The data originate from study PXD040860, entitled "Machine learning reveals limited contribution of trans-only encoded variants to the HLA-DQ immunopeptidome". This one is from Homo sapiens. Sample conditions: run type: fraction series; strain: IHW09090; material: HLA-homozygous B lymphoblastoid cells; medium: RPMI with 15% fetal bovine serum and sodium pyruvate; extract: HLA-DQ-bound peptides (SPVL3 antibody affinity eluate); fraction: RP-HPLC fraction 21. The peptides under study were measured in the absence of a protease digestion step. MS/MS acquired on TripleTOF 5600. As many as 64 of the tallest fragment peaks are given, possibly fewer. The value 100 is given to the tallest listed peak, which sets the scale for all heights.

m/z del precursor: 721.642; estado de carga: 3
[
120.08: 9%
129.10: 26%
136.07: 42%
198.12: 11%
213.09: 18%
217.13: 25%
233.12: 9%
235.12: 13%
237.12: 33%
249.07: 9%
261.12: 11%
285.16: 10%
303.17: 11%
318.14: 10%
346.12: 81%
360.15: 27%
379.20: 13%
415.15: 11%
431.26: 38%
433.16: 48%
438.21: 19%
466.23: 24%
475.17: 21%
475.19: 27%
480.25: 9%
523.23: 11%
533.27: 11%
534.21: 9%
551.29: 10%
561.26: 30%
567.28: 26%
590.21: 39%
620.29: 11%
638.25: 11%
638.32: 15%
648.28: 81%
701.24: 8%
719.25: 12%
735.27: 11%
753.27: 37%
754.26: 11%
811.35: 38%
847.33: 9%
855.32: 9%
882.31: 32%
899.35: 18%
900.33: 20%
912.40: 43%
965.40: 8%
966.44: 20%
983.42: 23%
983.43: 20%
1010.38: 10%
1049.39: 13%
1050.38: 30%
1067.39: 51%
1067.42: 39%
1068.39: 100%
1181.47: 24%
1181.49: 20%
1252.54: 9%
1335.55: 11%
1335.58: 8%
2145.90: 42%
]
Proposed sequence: YPFDDDEQGLATYSKSPDD [0.99]
Modifications: none
Monoisotopic mass: 2161.8964 Da
Backbone bonds with an ion: 15 of 18
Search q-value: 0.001
Order taken from the database: Y1-P2, F3-D4
Annotation:
249.07 y2+ +DD
346.12 y3+ +P
433.16 y4+ +S
561.26 y5+ +K
648.28 y6+ +S
811.35 y7+ +Y
912.40 y8+ +T
983.43 y9+ +A
261.12 b2+ +YP
523.23 b4+ +FD
638.25 b5+ +D
753.27 b6+ +D
882.31 b7+ +E
1010.38 b8+ +Q
1067.39 b9+ +G
415.15 y4-H2O+
735.27 b6-H2O+
1049.39 b9-H2O+
1050.38 b9-NH3+
1335.55 b12-NH3+
233.12 a2+
213.09 PD internal
285.16 SKS-H2O internal
303.17 SKS internal
360.15 PFD internal
379.20 YSK internal
466.23 YSKS internal
480.25 TYSK internal
590.21 PFDDD internal
719.25 PFDDDE internal
120.08 imm(F)
136.07 imm(Y)